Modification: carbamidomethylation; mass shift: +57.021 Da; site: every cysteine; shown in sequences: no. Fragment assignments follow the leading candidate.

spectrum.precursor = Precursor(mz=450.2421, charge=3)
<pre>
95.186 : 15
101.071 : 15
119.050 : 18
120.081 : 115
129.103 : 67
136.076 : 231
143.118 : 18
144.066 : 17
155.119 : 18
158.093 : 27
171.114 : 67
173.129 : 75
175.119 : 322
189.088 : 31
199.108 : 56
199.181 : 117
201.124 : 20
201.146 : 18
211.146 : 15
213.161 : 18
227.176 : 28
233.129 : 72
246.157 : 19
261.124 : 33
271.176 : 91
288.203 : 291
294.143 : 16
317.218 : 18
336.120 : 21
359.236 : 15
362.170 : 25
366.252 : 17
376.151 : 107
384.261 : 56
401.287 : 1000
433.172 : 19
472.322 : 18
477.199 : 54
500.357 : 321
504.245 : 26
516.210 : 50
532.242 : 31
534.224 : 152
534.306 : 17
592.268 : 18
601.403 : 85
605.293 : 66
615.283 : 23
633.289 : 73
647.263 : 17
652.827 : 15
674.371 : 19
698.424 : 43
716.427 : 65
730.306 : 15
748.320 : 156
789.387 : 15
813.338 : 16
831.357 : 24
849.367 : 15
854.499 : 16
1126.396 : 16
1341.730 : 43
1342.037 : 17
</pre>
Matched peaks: 175.119 y1; 288.203 y2; 401.287 y3; 201.146 y3++; 500.357 y4; 601.403 y5; 716.427 y6; 199.108 b2; 362.170 b3; 477.199 b4; 534.224 b5; 633.289 b6; 748.320 b7; 849.367 b8; 158.093 y1-NH3; 271.176 y2-NH3; 384.261 y3-NH3; 698.424 y6-H2O; 516.210 b5-H2O; 615.283 b6-H2O; 730.306 b7-H2O; 831.357 b8-H2O; 171.114 a2; 605.293 a6; 173.129 internal TV-CO; 199.181 internal LI-CO; 201.124 internal TV; 213.161 internal VL; 227.176 internal LI; 233.129 internal PY-CO; 261.124 internal PY; 336.120 internal YDG; 376.151 internal PYD; 433.172 internal PYDG; 532.242 internal PYDGV; 647.263 internal PYDGVD; 136.076 imm(Y)
Top candidate: TPYDGVDTVLIR
Confidence: confident
Backbone bonds with an ion: 10 of 11
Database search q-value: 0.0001

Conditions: Derived from Verticillium dahliae JR2. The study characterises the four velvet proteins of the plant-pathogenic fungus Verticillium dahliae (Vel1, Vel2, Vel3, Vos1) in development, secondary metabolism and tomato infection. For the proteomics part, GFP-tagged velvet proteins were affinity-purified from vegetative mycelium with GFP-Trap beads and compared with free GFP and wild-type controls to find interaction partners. Experimental condition: strain: JR2; material: mycelium; medium: potato dextrose medium; time: 72 h growth; extract: GFP-Trap affinity pull-down. The peptides result from digestion with trypsin. Run on Q Exactive HF. Fragment peaks have been charge-reduced to 1+ wherever their charge could be determined.